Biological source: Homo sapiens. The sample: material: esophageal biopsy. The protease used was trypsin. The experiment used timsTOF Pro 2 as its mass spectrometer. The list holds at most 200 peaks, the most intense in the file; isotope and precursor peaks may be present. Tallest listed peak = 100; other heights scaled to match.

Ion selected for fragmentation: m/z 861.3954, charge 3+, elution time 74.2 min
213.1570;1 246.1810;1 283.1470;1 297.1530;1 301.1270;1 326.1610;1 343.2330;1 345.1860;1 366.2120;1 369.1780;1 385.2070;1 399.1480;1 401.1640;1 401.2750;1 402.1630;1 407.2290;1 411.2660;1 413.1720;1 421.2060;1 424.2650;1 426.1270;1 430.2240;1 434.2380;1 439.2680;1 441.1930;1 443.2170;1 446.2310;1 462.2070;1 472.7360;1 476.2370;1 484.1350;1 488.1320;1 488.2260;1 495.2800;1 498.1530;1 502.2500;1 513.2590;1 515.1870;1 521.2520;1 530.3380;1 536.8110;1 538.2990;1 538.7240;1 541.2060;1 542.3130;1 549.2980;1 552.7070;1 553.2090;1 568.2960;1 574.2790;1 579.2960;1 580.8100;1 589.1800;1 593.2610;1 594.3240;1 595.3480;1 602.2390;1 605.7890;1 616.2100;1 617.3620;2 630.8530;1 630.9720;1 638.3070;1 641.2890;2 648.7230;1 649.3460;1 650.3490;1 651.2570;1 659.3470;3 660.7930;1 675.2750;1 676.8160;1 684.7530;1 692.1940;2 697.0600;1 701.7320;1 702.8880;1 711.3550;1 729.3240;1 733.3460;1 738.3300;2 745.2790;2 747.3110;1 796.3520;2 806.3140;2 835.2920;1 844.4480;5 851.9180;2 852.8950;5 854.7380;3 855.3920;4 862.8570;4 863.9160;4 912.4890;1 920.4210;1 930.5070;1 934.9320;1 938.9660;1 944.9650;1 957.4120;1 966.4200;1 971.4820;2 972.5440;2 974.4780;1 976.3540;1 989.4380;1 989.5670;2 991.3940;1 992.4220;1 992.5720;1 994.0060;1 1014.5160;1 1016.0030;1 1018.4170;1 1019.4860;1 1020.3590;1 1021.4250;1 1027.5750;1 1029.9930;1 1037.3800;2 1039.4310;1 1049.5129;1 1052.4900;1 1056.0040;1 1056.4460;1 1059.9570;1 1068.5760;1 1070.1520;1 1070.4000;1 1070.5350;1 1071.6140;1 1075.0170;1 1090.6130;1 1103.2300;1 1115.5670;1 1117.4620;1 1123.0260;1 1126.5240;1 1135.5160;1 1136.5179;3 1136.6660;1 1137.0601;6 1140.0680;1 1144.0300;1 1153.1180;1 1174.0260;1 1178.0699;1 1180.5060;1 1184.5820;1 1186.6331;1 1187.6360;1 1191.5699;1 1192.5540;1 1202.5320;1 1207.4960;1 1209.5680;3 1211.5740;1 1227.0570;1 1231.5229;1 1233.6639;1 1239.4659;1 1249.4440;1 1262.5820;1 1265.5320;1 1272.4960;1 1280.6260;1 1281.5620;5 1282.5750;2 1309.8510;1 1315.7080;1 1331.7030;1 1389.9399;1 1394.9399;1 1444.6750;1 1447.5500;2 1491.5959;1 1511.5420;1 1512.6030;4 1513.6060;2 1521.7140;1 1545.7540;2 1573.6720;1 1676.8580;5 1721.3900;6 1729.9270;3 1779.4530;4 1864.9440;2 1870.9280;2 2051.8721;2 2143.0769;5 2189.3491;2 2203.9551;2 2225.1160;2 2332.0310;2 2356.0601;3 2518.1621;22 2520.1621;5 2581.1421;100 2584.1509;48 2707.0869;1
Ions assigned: y4 (530.3380); y7 (844.4480); y8 (972.5440); y9 (1071.6140); y10 (1186.6331); y11 (1315.7080); y15 (1864.9440); y16^2 (1014.5160); y18^2 (1136.5179); b11 (1511.5420); y11-H2O^2 (649.3460); b11-CH4SO (1447.5500); b16-NH3^2 (1018.4170); precursor-H2O^3 (855.3920); y10 iso1 (1187.6360)
Assignment: YM(+15.99)EDYHQFHEDVKDAQELLR
Confidence: 0.90
Other contenders: -
Mods: oxidation on M2
Elemental formula: C113H164N30O38S
Mass error: +3.9 ppm
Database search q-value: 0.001
Source protein: Periplakin (PPL, O60437)
Protein's organism: Homo sapiens
Residues the ladder does not order: Y1-M2, E3-D4, H6-H9, D14-Q16, E17-R20